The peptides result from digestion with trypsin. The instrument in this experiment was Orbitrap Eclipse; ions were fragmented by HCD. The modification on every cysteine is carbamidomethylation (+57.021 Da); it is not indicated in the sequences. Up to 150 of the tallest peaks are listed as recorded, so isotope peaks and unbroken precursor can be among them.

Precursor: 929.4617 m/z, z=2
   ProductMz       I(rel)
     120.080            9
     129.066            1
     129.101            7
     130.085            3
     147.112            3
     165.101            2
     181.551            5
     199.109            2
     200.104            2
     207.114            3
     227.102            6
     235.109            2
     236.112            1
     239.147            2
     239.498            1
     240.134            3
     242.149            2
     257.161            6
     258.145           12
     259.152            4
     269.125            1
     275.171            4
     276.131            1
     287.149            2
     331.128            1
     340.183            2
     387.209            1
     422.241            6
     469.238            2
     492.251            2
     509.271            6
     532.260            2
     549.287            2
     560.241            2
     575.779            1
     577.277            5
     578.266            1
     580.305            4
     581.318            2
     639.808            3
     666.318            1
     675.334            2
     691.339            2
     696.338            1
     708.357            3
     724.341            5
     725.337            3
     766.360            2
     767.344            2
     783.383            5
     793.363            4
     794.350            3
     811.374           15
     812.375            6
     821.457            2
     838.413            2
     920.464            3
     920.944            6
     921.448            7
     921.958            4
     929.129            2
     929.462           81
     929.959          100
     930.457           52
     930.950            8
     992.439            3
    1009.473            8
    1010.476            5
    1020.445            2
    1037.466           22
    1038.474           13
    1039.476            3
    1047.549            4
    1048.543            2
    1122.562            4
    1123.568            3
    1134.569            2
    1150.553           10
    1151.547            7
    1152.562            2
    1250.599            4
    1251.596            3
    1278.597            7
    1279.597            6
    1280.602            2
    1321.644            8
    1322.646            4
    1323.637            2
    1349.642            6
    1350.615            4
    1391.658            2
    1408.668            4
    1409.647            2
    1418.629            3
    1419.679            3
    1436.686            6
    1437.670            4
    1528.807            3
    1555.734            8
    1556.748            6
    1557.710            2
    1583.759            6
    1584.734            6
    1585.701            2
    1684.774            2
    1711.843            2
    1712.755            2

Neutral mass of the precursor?
It comes to 1856.909 Da, via (m/z − 1.00728) × 2.

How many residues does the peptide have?
16 amino acid residues.

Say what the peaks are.
147.112,y1
275.171,y2
422.241,y3
509.271,y4
580.305,y5
708.357,y6
821.457,y7
1047.549,y9
1134.569,y10
577.277,b5
724.341,b6
811.374,b7
1037.466,b9
1150.553,b10
575.779,b10(2+)
1278.597,b11
639.808,b11(2+)
1349.642,b12
675.334,b12(2+)
1436.686,b13
1583.759,b14
129.101,y1-18
130.085,y1-17
257.161,y2-18
258.145,y2-17
492.251,y4-17
691.339,y6-17
1684.774,y15-17
287.149,b2-17
560.241,b5-17
793.363,b7-18
794.350,b7-17
1020.445,b9-17
666.318,b12-18(2+)
1419.679,b13-17
783.383,b14-18(2+)
1009.473,a9
1122.562,a10
920.464,parent-18(2+)
920.944,parent-17(2+)
929.462,parent(2+)
199.109,internal-PE-28
200.104,internal-QA
207.114,internal-FS-28
227.102,internal-PE
235.109,internal-FS
242.149,internal-LQ
120.080,imm(F)
812.375,b7 13C
921.448,parent-17(2+) 13C
921.958,parent-17(2+) 13C2
929.959,parent(2+) 13C
930.457,parent(2+) 13C2
1010.476,a9 13C
1038.474,b9 13C
1039.476,b9 13C2
1123.568,a10 13C
1151.547,b10 13C
1279.597,b11 13C
1280.602,b11 13C2

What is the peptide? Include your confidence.
RFGSEFSPELQASFQK
Reliability: confident, 99%
Next best: none found

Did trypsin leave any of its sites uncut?
1 missed: after R1.